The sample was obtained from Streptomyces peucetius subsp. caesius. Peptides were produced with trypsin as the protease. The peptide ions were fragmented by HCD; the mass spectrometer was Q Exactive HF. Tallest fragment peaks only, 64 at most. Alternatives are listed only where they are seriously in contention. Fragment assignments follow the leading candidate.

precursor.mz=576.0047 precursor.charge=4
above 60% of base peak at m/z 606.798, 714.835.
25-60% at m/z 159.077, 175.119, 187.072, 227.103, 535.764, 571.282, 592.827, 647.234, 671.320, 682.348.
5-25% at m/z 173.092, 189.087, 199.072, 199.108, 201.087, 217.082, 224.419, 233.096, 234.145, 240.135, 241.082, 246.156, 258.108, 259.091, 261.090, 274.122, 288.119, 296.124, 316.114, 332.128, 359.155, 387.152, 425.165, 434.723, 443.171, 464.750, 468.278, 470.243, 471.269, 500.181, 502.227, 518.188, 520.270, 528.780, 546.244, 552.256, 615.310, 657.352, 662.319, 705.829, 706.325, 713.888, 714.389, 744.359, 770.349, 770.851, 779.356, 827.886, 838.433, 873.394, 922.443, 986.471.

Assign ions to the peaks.
159.077 → int GE-CO
173.092 → int EA-CO
175.119 → y1
187.072 → int GE
189.087 → int ES-CO
199.072 → int ES-H2O
199.108 → int EP-CO
201.087 → int EA
217.082 → int ES
227.103 → int EP
233.096 → a2
241.082 → int EE-H2O
258.108 → int EAG
259.091 → int EE
261.090 → b2
274.122 → int AAM
288.119 → int SEA
316.114 → int GEE
332.128 → b3
359.155 → int SEAA
387.152 → int EAGE
434.723 → y7²⁺
468.278 → y3
470.243 → y8²⁺
500.181 → b5-H2O
518.188 → b5
535.764 → y9²⁺
552.256 → y15³⁺
571.282 → y10²⁺
606.798 → y11²⁺
647.234 → b6
662.319 → y12-H2O²⁺
671.320 → y12²⁺
705.829 → y13-H2O²⁺
706.325 → y13-NH3²⁺
714.835 → y13²⁺
770.349 → y14-H2O²⁺
770.851 → y14-NH3²⁺
779.356 → y14²⁺
827.886 → y15²⁺
922.443 → y8-NH3

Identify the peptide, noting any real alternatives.
MEAGEEPESEAAMAAAEEHRR
P(correct): 99%

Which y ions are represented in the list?
y1, y3, y7, y8, y9, y10, y11, y12, y13, y14 and y15.

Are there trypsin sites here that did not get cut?
The missed-cleavage count is 1, with no cut after R20.